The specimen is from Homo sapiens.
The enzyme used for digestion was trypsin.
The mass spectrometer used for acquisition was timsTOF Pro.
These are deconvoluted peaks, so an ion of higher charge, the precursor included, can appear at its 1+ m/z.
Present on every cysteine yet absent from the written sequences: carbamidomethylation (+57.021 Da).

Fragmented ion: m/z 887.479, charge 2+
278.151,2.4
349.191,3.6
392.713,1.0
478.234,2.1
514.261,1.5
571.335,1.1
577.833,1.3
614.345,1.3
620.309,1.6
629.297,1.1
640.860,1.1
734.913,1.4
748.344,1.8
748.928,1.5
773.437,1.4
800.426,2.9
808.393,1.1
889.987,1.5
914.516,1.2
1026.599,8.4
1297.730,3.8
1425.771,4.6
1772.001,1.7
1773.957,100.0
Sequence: RVAGSVTELIQAAEAMK
Match confidence: high
PTMs: none | Calculated mass: 1772.9455 Da | Protein: Talin-1 (TLN1, Q9Y490) | Position in protein: 2275-2291 | Taxon: Homo sapiens | Neutral mass: 1772.943 Da | Residues whose order the peaks leave open: R1-E8, M16-K17
Matched peaks:
278.151,2.4 y2
349.191,3.6 y3
392.713,1.0 n/a
478.234,2.1 y4
514.261,1.5 n/a
571.335,1.1 n/a
577.833,1.3 b11^2
614.345,1.3 n/a
620.309,1.6 y6
629.297,1.1 n/a
640.860,1.1 n/a
734.913,1.4 n/a
748.344,1.8 n/a
748.928,1.5 n/a
773.437,1.4 n/a
800.426,2.9 b8
808.393,1.1 n/a
889.987,1.5 n/a
914.516,1.2 n/a
1026.599,8.4 b10
1297.730,3.8 n/a
1425.771,4.6 b14
1772.001,1.7 n/a
1773.957,100.0 p